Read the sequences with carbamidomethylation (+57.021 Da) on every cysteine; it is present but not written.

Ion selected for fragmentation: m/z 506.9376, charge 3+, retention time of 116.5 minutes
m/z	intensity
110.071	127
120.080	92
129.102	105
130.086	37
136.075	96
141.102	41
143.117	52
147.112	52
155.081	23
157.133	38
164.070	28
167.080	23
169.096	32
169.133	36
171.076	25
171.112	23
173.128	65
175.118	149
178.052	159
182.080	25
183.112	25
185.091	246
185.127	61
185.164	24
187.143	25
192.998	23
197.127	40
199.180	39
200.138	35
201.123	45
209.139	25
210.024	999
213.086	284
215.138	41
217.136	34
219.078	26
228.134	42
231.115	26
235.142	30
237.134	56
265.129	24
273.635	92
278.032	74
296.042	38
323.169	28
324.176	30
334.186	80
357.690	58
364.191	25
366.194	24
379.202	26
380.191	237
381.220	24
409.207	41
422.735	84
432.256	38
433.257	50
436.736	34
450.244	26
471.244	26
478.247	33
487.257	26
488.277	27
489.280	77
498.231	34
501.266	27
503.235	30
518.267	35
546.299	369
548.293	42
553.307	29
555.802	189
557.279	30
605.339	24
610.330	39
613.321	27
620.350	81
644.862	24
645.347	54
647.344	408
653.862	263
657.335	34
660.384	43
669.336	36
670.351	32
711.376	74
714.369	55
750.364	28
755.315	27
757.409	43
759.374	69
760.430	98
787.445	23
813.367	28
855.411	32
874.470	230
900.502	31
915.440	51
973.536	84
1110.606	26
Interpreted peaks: 175.118 is y1, 432.256 is y4, 489.280 is y5, 546.299 is y6, 647.344 is y7, 324.176 is y7²⁺, 760.430 is y8, 874.470 is y9, 973.536 is y10, 1110.606 is y11, 555.802 is y11²⁺, 605.339 is y12²⁺, 653.862 is y13²⁺, 711.376 is y14²⁺, 213.086 is b2, 409.207 is b4, 273.635 is b5²⁺, 323.169 is b6²⁺, 759.374 is b7, 380.191 is b7²⁺, 436.736 is b8²⁺, 487.257 is b9²⁺, 644.862 is y13-H2O²⁺, 478.247 is b9-H2O²⁺, 613.321 is b13-H2O²⁺, 185.091 is a2, 501.266 is precursor-NH3³⁺, 169.133 is int PV-CO, 173.128 is int VT-CO, 183.112 is int VT-H2O, 187.143 is int IT-CO, 197.127 is int PV, 200.138 is int NI-CO, 201.123 is int VT, 209.139 is int VH-CO, 215.138 is int IT, 228.134 is int NI, 237.134 is int VH, 334.186 is int PVH, 433.257 is int PVHV, 450.244 is int VHVN, 660.384 is int PVHVNI, 110.071 is H immonium
Top hit: PDPVHVNITGGGVTR
Confidence in the match: 0.99
Precursor mass error: -2.7 ppm
Share of listed intensity explained: 54%
Backbone bonds with an ion: 12 of 14
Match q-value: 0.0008
Termini: one end was not made by the enzyme
Residues the ladder does not order: G12-T14

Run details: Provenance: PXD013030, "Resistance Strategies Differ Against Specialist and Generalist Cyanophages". The sample: organism: Synechococcus; treatment: cyanophage infection. The peptides come from proteins digested with trypsin. Spectra were recorded on Q Exactive using HCD fragmentation.